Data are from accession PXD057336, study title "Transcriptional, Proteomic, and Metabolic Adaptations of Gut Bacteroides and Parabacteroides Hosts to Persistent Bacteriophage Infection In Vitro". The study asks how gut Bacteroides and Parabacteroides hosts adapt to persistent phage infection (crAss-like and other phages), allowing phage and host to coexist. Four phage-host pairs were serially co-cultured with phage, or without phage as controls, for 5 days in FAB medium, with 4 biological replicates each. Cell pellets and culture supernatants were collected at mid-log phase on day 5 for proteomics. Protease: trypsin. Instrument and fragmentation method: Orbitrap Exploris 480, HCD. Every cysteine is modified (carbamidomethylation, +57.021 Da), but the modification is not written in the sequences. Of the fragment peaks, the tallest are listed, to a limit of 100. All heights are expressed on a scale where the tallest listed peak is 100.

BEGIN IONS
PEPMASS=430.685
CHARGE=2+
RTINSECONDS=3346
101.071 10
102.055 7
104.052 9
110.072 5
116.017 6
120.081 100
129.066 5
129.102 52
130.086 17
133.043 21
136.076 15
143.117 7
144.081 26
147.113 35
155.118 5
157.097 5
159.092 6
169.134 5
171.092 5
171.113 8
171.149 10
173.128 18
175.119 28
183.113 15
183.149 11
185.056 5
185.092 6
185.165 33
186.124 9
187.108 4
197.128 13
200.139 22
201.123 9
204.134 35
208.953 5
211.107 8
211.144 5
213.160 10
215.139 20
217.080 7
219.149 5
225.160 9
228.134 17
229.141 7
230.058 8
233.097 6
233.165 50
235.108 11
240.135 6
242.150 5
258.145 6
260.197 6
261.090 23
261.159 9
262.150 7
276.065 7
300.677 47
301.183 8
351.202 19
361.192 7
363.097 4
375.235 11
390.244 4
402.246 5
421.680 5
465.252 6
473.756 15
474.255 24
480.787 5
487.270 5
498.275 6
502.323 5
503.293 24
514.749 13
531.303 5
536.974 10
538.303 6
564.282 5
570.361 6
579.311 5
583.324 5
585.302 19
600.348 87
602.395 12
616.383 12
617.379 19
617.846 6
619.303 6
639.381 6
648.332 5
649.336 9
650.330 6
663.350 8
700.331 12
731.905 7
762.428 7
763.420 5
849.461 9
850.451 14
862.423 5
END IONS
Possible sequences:
* CDSFFGK (secure)
PTMs: only the fixed ones
Molecular formula: C38H53N9O12S
Monoisotopic mass: 859.3534 Da
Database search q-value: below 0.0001
Residues the ladder does not order: none
Fragment annotation:
120.081: immonium F
129.102: y1-H2O
130.086: y1-NH3
133.043: a1
147.113: y1
186.124: y2-H2O
187.108: y2-NH3
204.134: y2
276.065: b2
351.202: y3
363.097: b3
421.680: p-H2O^2
498.275: y4
585.302: y5
700.331: y6